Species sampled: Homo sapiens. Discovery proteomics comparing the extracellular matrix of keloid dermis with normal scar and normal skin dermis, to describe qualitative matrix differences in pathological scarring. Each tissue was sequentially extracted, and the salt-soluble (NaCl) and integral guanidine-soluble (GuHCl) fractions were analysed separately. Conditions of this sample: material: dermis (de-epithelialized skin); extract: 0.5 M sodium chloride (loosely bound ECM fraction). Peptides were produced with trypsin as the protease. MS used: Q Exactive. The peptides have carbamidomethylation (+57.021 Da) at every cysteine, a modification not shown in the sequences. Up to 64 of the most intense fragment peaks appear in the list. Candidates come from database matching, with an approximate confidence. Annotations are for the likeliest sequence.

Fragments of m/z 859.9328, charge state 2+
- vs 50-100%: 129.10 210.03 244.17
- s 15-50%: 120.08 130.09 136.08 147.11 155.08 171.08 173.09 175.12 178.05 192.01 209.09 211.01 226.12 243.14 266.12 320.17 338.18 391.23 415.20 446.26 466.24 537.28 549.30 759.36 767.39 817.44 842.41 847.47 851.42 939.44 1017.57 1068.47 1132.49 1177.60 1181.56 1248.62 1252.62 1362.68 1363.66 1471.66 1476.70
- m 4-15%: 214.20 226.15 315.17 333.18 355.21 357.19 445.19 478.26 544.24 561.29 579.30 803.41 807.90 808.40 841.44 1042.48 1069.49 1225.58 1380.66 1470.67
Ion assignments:
| m/z | ion |
|---|---|
| 147.11 | y1 |
| 244.17 | y2 |
| 391.23 | y3 |
| 478.26 | y4 |
| 549.30 | y5 |
| 847.47 | y8 |
| 1017.57 | y10 |
| 1177.60 | y11 |
| 1248.62 | y12 |
| 1362.68 | y13 |
| 1476.70 | y14 |
| 243.14 | b2 |
| 357.19 | b3 |
| 129.10 | y1-H2O |
| 130.09 | y1-NH3 |
| 226.15 | y2-H2O |
| 226.12 | b2-NH3 |
| 851.42 | parent-NH3^2 |
| 120.08 | imm. F |
Rank 1: NKNNACGIANLASFPK 0.99
Chemical formula: C73H119N23O23S | Monoisotopic mass: 1717.8570 Da | Precursor error: -3.5 ppm | Share of listed intensity explained: 37% | Backbone bonds with an ion: 11 of 15 | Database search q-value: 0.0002 | From protein: Cathepsin K (CTSK, P43235) | Location: 313-328 | Measured neutral mass: 1717.851 Da | Order not shown by the fragments: N1-K2, G7-I8, A9-L11